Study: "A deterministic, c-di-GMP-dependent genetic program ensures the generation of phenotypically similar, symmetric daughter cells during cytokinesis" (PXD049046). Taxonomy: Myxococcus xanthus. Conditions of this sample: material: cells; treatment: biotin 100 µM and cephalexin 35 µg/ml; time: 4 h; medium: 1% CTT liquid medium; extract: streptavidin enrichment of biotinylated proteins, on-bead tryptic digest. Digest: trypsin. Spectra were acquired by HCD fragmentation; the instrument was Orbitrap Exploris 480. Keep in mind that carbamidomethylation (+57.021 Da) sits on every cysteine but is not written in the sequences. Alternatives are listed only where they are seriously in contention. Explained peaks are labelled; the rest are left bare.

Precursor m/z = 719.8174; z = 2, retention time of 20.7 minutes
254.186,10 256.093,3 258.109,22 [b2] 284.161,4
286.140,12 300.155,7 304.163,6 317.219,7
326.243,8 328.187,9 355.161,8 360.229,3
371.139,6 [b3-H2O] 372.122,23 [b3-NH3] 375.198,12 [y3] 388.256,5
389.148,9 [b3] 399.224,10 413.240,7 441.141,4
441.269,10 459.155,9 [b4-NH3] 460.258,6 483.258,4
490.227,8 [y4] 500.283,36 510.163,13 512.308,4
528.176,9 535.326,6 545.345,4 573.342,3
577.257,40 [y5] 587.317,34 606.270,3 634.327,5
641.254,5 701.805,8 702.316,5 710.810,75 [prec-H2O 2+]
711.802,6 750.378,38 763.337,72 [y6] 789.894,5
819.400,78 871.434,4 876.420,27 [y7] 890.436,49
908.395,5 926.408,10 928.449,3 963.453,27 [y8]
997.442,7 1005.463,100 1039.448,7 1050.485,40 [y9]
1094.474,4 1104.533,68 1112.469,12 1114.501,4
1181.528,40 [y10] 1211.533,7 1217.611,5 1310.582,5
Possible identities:
1) QEMSSLWSDEAR - 99%
Modifications: none
Theoretical neutral mass: 1437.6194 Da
Error: +0.6 ppm
Explained intensity: 38%
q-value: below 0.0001
Observed mass: 1437.620 Da